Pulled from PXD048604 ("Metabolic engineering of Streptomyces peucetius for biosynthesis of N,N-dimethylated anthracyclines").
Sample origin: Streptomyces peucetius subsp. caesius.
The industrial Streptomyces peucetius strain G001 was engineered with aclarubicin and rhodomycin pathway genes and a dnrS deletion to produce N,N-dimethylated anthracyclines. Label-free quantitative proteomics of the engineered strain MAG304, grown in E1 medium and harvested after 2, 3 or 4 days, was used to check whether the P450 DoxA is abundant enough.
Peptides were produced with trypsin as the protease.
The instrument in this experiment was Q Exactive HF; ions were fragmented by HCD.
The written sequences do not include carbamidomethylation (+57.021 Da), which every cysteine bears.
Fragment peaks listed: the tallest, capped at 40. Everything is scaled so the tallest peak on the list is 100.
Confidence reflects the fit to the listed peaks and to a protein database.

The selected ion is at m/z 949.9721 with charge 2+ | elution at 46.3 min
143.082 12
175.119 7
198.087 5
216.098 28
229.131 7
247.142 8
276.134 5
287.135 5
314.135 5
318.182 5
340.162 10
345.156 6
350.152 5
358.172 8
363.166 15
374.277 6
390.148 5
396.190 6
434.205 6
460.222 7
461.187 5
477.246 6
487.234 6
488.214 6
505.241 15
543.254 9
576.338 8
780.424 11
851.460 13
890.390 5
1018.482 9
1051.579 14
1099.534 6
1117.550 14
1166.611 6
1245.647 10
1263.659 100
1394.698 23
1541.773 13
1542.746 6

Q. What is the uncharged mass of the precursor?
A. M = (m/z − 1.00728) × 2 = 1897.930 Da.

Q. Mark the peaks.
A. y(3) +KVK 374.277 | y(5) +SD 576.338 | y(7) +GF 780.424 | y(8) +A 851.460 | y(10) +TV 1051.579 | y(11) +D 1166.611 | y(12) +P 1263.659 | y(13) +M 1394.698 | y(14) +F 1541.773 | b(2) +AA 143.082 | b(4) +SQ 358.172 | b(5) +F 505.241 | y(12)-H2O 1245.647 | b(4)-H2O 340.162 | b(5)-H2O 487.234 | b(5)-NH3 488.214 | a(5) 477.246 | int. SQ-H2O 198.087 | int. SQ 216.098 | int. QF 276.134 | int. ASQ 287.135 | int. PDT 314.135 | int. SQF-H2O 345.156 | int. SQF 363.166 | int. ASQF 434.205

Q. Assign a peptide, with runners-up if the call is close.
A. AASQFMPDTVAGFSDKVK, 0.99